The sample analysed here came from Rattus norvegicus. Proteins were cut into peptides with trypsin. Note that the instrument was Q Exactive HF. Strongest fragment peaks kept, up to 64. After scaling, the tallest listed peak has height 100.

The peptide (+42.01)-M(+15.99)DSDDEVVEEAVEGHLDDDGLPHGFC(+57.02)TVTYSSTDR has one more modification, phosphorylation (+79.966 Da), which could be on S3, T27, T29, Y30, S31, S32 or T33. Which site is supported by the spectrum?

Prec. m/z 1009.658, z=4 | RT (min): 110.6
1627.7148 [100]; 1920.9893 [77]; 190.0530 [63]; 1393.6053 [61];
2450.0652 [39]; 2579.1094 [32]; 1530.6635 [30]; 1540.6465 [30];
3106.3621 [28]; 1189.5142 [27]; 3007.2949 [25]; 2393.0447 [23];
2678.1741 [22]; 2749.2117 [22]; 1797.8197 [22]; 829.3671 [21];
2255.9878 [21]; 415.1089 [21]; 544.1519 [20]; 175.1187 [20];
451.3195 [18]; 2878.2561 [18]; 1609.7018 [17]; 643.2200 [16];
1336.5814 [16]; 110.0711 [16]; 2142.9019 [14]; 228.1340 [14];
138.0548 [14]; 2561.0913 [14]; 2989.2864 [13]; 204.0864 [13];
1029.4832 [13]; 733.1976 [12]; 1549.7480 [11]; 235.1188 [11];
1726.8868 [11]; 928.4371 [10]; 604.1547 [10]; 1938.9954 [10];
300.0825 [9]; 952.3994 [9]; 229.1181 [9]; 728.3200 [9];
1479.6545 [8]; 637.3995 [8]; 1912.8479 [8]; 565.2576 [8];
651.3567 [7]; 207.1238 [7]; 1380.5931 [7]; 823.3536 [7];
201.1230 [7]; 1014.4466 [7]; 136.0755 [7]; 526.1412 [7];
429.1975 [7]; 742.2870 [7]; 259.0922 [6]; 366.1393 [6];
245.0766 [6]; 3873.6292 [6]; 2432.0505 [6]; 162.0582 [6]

Checked against y12 at 1393.6053, y14 at 1627.7148 and y22 at 2450.0652: S3 fits, no fit for T27. S3, not T29, is consistent with y12 at 1393.6053, y14 at 1627.7148 and y22 at 2450.0652. The assignment to S3 agrees with y12 at 1393.6053, y14 at 1627.7148 and y22 at 2450.0652, while the assignment to Y30 does not. S3 is the modified position, so the peptide reads (+42.01)-M(+15.99)DS(+79.97)DDEVVEEAVEGHLDDDGLPHGFC(+57.02)TVTYSSTDR.

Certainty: very high
Annotated peaks:
* 1627.7148 = y14
* 190.0530 = b1
* 1393.6053 = y12
* 2450.0652 = y22
* 2579.1094 = y23
* 1530.6635 = y13
* 3106.3621 = y28
* 1189.5142 = y10
* 3007.2949 = y27
* 2393.0447 = y21
* 2678.1741 = y24
* 2749.2117 = y25
* 1797.8197 = y16
* 829.3671 = y7
* 2255.9878 = y20
* 175.1187 = y1
* 2878.2561 = y26
* 1609.7018 = y14-H2O
* 1336.5814 = y11
* 110.0711 = H immonium
* 2142.9019 = y19
* 2561.0913 = y23-H2O
* 2989.2864 = y27-H2O
* 1029.4832 = y9
* 733.1976 = b6-H3PO4
* 235.1188 = int(PH)
* 928.4371 = y8
* 604.1547 = b5-H3PO4
* 229.1181 = int(EV)
* 728.3200 = y6
* 1912.8479 = y17
* 565.2576 = y5
* 207.1238 = int(PH-CO)
* 201.1230 = int(TV)
* 1014.4466 = y18^2
* 136.0755 = Y immonium
* 429.1975 = int(VEEA)
* 259.0922 = int(EE)
* 245.0766 = int(DE)
* 2432.0505 = y22-H2O
* 162.0582 = a1